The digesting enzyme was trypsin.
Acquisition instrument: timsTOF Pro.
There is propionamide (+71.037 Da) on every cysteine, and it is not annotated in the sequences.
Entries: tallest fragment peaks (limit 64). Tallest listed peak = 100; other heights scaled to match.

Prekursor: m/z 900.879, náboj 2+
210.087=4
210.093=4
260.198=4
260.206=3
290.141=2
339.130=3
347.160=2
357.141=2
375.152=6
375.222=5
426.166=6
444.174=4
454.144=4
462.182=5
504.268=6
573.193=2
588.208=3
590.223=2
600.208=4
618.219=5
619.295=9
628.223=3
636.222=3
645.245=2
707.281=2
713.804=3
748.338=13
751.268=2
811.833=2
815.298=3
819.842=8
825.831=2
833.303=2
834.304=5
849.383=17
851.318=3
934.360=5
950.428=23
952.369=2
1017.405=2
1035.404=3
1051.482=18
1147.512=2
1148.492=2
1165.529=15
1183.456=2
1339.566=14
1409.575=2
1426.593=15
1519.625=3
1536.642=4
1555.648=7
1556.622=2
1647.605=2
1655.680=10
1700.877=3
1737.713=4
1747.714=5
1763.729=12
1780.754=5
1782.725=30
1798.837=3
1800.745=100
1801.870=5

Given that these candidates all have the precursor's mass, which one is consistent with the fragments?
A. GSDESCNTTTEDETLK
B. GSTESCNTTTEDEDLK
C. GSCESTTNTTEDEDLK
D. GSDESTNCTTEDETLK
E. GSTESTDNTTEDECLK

The answer is B, GSTESCNTTTEDEDLK. Tally of matched b and y ions: 1 for A, 18 for B, 11 for C, 1 for D and 7 for E.

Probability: 99%
Assignments: y2 at 260.198, b4-H2O at 357.141, b4 at 375.152, y3 at 375.222, b5-H2O at 444.174, b5 at 462.182, y4 at 504.268, b6-H2O at 618.219, y5 at 619.295, b6 at 636.222, y12++ at 713.804, y6 at 748.338, y14-H2O++ at 819.842, b8-H2O at 833.303, b8-NH3 at 834.304, y7 at 849.383, b8 at 851.318, b9-H2O at 934.360, y8 at 950.428, b9 at 952.369, b10-H2O at 1035.404, y9 at 1051.482, y10-H2O at 1147.512, y10-NH3 at 1148.492, y10 at 1165.529, y11 at 1339.566, y12-NH3 at 1409.575, y12 at 1426.593, y13 at 1555.648, prec at 1800.745